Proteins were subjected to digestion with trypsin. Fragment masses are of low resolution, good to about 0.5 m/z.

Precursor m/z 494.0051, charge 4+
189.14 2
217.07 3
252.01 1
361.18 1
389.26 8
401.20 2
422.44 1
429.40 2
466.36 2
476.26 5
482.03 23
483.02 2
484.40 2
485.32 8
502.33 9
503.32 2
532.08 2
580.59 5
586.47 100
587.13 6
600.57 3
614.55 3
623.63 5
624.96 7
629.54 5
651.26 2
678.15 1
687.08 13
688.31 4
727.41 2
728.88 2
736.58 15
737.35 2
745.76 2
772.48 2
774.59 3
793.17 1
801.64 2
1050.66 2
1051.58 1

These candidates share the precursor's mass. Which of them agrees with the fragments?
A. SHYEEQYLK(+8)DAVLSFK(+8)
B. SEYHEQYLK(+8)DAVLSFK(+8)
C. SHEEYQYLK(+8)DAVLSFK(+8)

Answer: B (SEYHEQYLK(+8)DAVLSFK(+8)). Per candidate, the matched b and y ions number 12 for A, 15 for B and 13 for C.

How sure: confident
Matched peaks: 217.07 -> b2; 389.26 -> y3; 484.40 -> y4-18; 485.32 -> y4-17; 502.33 -> y4; 503.32 -> y4 M+1; 586.47 -> y14^3; 600.57 -> y10^2; 651.26 -> b10^2; 687.08 -> b11^2; 727.41 -> b12-18^2; 736.58 -> b12^2